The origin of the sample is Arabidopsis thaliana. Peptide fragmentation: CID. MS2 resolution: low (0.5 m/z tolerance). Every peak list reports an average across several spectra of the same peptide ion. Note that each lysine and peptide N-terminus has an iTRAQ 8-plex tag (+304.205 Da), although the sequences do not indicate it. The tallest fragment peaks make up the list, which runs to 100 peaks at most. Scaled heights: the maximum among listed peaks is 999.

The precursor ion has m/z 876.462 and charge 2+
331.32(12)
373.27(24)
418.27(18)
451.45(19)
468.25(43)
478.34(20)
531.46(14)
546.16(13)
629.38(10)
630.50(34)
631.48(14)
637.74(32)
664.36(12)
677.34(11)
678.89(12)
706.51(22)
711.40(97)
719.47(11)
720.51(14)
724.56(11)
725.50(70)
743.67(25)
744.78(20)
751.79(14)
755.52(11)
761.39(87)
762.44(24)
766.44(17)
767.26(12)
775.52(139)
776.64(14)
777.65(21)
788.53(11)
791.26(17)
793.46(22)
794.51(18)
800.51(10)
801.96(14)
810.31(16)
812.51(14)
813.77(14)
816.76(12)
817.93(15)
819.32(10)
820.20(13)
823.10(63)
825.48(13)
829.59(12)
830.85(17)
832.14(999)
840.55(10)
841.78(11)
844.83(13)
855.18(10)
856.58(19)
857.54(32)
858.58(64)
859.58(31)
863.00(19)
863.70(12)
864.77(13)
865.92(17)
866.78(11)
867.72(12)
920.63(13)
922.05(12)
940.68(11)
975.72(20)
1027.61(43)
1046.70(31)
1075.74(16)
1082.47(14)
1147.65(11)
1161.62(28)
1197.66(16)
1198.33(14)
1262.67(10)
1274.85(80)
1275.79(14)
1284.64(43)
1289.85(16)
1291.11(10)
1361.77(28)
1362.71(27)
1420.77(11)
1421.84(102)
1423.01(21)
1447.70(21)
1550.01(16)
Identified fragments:
m/z 468.25: b1
m/z 706.51: y6
m/z 725.50: b4
m/z 777.65: y7
m/z 832.14: b12^2
m/z 975.72: b6
m/z 1027.61: y9
m/z 1046.70: b7
m/z 1161.62: b8
m/z 1274.85: b9
m/z 1275.79: b9+i
m/z 1284.64: y12
m/z 1421.84: b10
m/z 1423.01: b10+i
Likeliest peptide: YSGISYADLFQLA (almost certain)
Modifications: only the fixed ones
Theoretical neutral mass: 1750.9085 Da
Explained intensity: 50%
Protein: L-ascorbate peroxidase S, chloroplastic/mitochondrial (APXS, Q42592)
Order not shown by the fragments: S2-I4, S5-Y6, Q11-L12